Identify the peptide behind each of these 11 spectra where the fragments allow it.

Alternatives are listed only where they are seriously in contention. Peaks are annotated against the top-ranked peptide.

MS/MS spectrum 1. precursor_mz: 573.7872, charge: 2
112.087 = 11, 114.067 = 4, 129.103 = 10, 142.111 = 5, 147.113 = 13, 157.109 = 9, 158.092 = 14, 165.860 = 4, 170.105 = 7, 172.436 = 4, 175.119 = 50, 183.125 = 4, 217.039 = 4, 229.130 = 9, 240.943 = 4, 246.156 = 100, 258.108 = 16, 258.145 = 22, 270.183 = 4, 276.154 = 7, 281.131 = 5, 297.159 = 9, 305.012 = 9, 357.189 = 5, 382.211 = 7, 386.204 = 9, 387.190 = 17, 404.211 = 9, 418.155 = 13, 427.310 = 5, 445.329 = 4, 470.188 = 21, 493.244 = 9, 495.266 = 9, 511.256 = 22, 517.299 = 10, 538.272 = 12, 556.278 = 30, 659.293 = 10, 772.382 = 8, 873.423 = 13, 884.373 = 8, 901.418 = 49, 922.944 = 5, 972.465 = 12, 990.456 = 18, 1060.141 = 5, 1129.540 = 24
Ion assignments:
246.156: y2
175.119: y1
901.418: b7
990.456: y8
387.190: y6-17(2+)
258.108: internal EQ
158.092: y1-17
873.423: a7
972.465: b8
112.087: immonium R-17
659.293: b5
157.109: y1-18
229.130: y2-17
772.382: b6
357.189: b3
Proposed sequence: RAEQC[+71.0371]IEAR - 90%

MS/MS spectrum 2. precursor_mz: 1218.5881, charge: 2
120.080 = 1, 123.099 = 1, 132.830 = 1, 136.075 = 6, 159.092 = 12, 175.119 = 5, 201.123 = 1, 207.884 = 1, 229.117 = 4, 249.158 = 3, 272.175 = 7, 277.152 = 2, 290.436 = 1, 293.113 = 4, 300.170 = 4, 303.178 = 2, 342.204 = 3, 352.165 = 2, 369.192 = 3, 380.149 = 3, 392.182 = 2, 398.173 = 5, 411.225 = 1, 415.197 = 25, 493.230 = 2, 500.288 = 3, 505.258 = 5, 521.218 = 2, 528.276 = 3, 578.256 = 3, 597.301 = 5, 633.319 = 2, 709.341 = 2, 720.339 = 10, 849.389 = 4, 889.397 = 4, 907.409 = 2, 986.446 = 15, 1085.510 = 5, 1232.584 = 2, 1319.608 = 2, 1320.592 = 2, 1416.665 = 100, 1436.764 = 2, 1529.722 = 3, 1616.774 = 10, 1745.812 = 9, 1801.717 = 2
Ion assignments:
1416.665: y12
415.197: b3
986.446: y8
159.092: immonium W
720.339: y6
1616.774: y14
1745.812: y15
272.175: a2
136.075: immonium Y
175.119: y1
505.258: y4
1085.510: y9
889.397: b7-18
229.117: internal LD
293.113: internal YE
849.389: y7
300.170: b2
528.276: b4
342.204: internal LDL
249.158: internal LY-28
500.288: a4
392.182: internal DLY
633.319: y5
277.152: internal LY
1319.608: y11
1232.584: y10
907.409: b7
303.178: y2
493.230: internal LYES
201.123: internal SL
120.080: immonium F
Proposed sequence: WLDLYESLPSFVHESQAMQR - 99%

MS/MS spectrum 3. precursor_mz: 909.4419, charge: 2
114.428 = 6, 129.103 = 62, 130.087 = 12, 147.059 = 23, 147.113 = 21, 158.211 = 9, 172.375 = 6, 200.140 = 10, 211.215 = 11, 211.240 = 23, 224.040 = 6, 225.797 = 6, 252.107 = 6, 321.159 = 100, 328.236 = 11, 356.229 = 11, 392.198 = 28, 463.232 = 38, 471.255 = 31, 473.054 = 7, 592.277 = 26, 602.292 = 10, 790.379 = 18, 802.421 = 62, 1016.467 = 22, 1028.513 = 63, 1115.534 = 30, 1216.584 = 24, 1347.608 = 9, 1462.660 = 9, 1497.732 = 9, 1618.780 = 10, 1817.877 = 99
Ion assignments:
321.159: y2
1817.877: precursor
1028.513: y9
802.421: y7
129.103: y1-18
463.232: y4
471.255: b5
1115.534: y10
392.198: y3
592.277: y5
1216.584: y11
1016.467: b10
147.113: y1
790.379: b8
130.087: y1-17
328.236: a4
356.229: b4
200.140: b2
602.292: b6
1347.608: y12
1462.660: y13
1497.732: b15
Proposed sequence: KAGVDMTSPEPIEAAC[+71.0371]K - 90%

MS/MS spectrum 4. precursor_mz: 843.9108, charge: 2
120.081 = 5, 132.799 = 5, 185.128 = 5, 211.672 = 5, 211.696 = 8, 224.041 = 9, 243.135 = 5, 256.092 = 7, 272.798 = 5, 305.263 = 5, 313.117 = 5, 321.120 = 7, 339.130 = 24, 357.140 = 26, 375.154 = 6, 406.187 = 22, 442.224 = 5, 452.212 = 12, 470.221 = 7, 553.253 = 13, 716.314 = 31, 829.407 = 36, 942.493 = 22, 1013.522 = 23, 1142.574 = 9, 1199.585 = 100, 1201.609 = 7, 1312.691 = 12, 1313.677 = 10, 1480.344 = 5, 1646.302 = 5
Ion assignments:
1199.585: y10
829.407: y6
716.314: y5
357.140: b4-18
1013.522: y8
942.493: y7
406.187: y3
553.253: y4
1312.691: y11
1142.574: y9
470.221: b5-18
256.092: b3-18
375.154: b4
185.128: internal AL
120.081: immonium F
Proposed sequence: EGSTLGEALLYFGC[+71.0371]R - 90%

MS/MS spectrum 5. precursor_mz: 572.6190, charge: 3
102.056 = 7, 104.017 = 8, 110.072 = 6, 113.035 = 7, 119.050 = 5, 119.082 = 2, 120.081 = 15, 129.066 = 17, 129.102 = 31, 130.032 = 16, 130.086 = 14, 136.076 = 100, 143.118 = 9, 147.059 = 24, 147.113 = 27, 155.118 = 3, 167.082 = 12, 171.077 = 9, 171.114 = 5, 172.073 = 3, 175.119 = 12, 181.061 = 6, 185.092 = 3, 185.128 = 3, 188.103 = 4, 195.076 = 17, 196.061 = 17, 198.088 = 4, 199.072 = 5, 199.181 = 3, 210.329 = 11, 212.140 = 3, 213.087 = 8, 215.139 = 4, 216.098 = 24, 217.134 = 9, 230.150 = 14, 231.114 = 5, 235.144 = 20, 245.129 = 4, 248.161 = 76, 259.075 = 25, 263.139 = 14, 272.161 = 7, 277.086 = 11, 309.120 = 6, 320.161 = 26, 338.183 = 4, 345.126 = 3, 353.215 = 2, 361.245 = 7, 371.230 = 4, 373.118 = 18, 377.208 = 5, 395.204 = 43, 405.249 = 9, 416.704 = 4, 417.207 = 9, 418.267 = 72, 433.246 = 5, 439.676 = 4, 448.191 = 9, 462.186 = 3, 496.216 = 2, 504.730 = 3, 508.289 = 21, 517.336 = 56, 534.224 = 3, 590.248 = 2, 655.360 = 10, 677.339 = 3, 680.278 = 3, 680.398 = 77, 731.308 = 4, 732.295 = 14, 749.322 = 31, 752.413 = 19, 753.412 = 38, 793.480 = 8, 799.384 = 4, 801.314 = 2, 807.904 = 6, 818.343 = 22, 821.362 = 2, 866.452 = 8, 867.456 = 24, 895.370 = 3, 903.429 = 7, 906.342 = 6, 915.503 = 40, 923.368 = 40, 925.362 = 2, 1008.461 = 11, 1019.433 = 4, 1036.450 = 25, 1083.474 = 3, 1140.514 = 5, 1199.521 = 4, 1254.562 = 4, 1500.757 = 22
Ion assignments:
136.076: immonium Y
680.398: y6
248.161: y2
418.267: y4
517.336: y5
923.368: b7
749.322: b6
129.102: y1-18
147.113: y1
320.161: internal YVG
1036.450: b8
216.098: b2
1500.757: y12
235.144: internal YV-28
120.081: immonium F
230.150: y2-18
732.295: b6-17
263.139: internal YV
130.086: y1-17
1008.461: a8
143.118: internal GI-28
793.480: y7
272.161: internal GIT
361.245: y3
807.904: y13(2+)
906.342: b7-17
199.072: b2-17
171.114: internal GI
433.246: internal LYVG
1199.521: b9
198.088: b2-18
188.103: a2
1019.433: b8-17
371.230: internal VGIT
799.384: y13-17(2+)
215.139: internal IT
731.308: b6-18
462.186: b7(2+)
677.339: y11(2+)
895.370: a7
Proposed sequence: TNFRDDC[+71.0371]LYVGITK - 90%

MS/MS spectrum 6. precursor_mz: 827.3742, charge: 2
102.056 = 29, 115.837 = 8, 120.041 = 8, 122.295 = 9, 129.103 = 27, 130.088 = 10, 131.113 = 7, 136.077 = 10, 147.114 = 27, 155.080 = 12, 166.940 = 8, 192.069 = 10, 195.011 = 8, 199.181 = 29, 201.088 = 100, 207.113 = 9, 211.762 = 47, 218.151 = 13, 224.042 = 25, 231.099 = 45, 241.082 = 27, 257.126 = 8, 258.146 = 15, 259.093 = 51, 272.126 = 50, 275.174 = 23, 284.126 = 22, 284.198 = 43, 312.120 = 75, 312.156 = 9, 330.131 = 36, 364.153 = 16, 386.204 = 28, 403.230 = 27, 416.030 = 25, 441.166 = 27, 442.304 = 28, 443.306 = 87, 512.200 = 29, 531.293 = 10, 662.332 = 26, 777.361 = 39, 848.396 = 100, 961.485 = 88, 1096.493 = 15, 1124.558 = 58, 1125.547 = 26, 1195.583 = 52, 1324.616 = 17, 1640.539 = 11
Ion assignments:
201.088: internal EA
848.396: y7
961.485: y8
312.120: b3-18
1124.558: y9
1195.583: y10
259.093: b2
272.126: internal AEA
231.099: a2
777.361: y6
330.131: b3
102.056: a1
512.200: b5-18
386.204: y3-17
147.114: y1
441.166: b4-18
129.103: y1-18
241.082: b2-18
403.230: y3
662.332: y5
275.174: y2
1324.616: y11
364.153: internal EAY
258.146: y2-17
531.293: y4
130.088: y1-17
136.077: immonium Y
257.126: internal QQ
Proposed sequence: EEAEAYLADMQQQK - 99%

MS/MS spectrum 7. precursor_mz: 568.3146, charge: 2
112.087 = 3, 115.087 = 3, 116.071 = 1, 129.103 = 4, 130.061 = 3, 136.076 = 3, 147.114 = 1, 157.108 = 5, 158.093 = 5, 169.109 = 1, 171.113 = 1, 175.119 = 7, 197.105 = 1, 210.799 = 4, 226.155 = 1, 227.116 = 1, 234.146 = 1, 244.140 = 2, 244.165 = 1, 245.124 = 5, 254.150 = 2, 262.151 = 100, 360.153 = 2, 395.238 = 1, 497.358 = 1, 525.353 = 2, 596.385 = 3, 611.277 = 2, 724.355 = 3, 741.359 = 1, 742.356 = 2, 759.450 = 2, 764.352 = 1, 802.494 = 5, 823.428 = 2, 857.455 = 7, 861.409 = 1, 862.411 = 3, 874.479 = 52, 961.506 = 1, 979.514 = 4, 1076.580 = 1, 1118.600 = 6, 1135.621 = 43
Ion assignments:
262.151: y2
874.479: b8
1135.621: precursor
175.119: y1
857.455: b8-17
245.124: y2-17
157.108: y1-18
158.093: y1-17
979.514: y9
112.087: immonium R-17
136.076: immonium Y
724.355: y6
596.385: b6
823.428: y7
759.450: b7
525.353: b5
244.140: y2-18
360.153: y3-17
611.277: y5
197.105: b2-17
395.238: b4-17
961.506: b9
497.358: a5
Proposed sequence: RGVVIAYDSR - 99%

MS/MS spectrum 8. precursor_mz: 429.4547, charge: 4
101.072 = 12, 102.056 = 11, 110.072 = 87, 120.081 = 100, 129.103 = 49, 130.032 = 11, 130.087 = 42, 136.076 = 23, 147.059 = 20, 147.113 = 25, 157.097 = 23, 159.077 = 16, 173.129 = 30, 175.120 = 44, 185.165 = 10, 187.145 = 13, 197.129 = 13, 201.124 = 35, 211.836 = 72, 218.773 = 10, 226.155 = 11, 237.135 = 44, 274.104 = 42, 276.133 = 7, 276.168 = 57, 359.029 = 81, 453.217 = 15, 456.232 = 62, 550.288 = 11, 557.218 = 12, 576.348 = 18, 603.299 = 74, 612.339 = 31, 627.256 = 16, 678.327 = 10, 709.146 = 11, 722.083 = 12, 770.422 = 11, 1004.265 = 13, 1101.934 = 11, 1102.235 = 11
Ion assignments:
120.081: immonium F
110.072: immonium H
603.299: y5
456.232: y4
237.135: b2
175.120: y1
274.104: internal TGD
627.256: b5
102.056: immonium E
Proposed sequence: VHSEC[+71.0371]LTGDVFGSHR - 90%

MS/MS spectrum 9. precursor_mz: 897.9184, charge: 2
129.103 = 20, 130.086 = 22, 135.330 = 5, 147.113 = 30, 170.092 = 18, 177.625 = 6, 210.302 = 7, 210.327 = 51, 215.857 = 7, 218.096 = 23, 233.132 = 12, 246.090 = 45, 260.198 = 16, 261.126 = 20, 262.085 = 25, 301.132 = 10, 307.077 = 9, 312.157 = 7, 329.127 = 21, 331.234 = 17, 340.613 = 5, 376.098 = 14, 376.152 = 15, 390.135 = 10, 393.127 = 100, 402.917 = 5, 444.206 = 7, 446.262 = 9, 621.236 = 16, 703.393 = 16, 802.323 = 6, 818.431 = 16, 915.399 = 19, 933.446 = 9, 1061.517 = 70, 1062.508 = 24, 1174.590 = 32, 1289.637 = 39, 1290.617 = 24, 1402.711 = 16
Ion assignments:
393.127: b3
1061.517: y10
246.090: b2
1289.637: y12
1174.590: y11
147.113: y1
218.096: a2
130.086: y1-17
329.127: b3-64
261.126: internal M[Oxidation]I
129.103: y1-18
331.234: y3
260.198: y2
1402.711: y13
621.236: b5
703.393: y6
818.431: y7
376.152: internal M[Oxidation]ID
376.098: b3-17
233.132: internal M[Oxidation]I-28
446.262: y4
933.446: y8
444.206: internal KEDA
Proposed sequence: NMM[Oxidation]IDIGADDKEDAIK - 80% / NM[Oxidation]MIDIGADDKEDAIK - 15%
The peaks do not settle the modification site.

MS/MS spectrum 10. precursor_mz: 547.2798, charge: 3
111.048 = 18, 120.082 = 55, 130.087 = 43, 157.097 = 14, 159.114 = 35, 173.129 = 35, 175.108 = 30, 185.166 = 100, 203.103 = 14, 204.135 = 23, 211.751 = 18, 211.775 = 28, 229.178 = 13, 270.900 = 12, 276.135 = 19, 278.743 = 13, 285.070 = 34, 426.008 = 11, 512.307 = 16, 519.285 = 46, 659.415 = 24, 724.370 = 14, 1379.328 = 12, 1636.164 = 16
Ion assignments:
130.087: y1-17
159.114: y3(2+)
175.108: a2
659.415: y6
204.135: y2
203.103: b2
Proposed sequence: TTSVTDSGTMLTQLGK - 90%

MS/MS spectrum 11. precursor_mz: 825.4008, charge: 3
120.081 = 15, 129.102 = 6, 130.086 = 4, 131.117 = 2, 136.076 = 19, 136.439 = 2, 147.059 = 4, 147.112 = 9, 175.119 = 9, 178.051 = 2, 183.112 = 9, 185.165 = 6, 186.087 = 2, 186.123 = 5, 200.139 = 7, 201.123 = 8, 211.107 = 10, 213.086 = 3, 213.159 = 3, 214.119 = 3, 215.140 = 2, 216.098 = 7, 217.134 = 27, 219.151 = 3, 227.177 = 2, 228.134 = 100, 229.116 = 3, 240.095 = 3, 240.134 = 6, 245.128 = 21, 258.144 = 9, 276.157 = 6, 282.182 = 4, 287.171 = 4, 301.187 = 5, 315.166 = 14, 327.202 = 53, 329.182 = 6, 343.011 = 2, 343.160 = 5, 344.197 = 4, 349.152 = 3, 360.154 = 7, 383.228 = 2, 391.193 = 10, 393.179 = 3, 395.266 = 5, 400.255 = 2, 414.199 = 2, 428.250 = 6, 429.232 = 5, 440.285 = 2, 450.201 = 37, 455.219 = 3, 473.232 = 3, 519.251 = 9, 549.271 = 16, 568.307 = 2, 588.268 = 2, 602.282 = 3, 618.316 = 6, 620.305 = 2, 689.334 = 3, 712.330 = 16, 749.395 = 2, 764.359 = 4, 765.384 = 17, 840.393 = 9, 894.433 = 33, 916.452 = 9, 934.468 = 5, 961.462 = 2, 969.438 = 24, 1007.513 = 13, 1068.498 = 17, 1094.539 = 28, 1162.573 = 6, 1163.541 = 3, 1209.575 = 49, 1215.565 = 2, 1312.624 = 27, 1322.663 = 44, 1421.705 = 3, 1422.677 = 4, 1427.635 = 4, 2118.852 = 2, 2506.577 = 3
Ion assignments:
228.134: internal GAV
450.201: y3
1312.624: y10
969.438: y7
136.076: immonium Y
1068.498: y8
712.330: y5
549.271: y4
120.081: immonium F
315.166: internal SGAV
183.112: b2-18
258.144: b3
916.452: b10-18
840.393: y6
147.112: y1
201.123: b2
216.098: internal SGA
360.154: internal DPF
428.250: b5
240.134: b3-18
1162.573: b12
129.102: y1-18
276.157: y2
329.182: b4
343.160: internal NID
934.468: b10
301.187: a4
764.359: internal PFVEQY
344.197: internal PFV
130.086: y1-17
1427.635: y11
393.179: internal GTYA
349.152: internal YAN
568.307: b7-18
400.255: a5
1215.565: y9
414.199: internal ANID
Proposed sequence: ISGAVGTYANIDPFVEQYVC[+71.0371]EK - 90%

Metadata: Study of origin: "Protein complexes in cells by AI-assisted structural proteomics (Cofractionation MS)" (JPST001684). The sample was obtained from Bacillus subtilis subsp. subtilis str. 168. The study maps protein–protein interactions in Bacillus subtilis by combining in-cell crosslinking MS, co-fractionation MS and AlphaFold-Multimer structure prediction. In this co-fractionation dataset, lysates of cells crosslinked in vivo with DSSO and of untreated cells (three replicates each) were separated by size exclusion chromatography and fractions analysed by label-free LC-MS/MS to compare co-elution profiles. The protease here was trypsin. The measurements were made on Q Exactive.